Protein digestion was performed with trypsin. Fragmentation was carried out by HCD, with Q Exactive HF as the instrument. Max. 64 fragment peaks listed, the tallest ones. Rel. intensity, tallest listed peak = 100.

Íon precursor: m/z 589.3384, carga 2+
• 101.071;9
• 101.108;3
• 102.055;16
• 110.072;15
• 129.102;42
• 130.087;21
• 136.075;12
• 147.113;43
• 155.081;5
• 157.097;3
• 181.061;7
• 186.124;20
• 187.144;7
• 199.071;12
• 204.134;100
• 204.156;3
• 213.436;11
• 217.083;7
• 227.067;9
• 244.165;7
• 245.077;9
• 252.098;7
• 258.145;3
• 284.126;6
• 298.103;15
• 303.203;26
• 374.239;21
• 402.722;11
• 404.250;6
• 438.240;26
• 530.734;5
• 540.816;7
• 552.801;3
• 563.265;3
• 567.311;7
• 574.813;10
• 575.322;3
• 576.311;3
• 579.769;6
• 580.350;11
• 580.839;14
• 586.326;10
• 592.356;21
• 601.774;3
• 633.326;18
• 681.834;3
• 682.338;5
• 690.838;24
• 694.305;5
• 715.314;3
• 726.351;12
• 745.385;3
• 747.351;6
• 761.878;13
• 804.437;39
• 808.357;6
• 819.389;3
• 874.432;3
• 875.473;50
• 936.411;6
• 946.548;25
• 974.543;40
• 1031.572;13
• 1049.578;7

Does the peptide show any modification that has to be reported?
No, none to report.

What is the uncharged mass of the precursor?
1176.662 Da, calculated as (m/z − 1.00728) × 2.

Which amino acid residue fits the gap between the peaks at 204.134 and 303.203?
Observed 99.069, residue mass 99.068, matched to valine (V).

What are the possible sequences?
PPRAAVPDAVGK (confidence 0.99)

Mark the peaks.
y1+ at 147.113, y2+ at 204.134, y3+ at 303.203, y4+ at 374.239, y6+ at 586.326, y11++ at 540.816, b6+ at 592.356, b8+ at 804.437, b8++ at 402.722, b9+ at 875.473, b9++ at 438.240, b10+ at 974.543, b11+ at 1031.572, y1-H2O+ at 129.102, y1-NH3+ at 130.087, y2-H2O+ at 186.124, a10+ at 946.548, internal-VG at 157.097, internal-PDA at 284.126, immonium K at 101.108

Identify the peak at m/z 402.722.
You are looking at b8++ at m/z 402.722, which corresponds to the first 8 residues (PPRAAVPD), charge 2+.

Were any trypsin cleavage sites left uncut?
1: after R3.

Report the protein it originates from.
Sodium/potassium-transporting ATPase subunit alpha-1 (Atp1a1, Q8VDN2), residues 594 to 605; the same sequence is also encoded elsewhere (other genes: 2).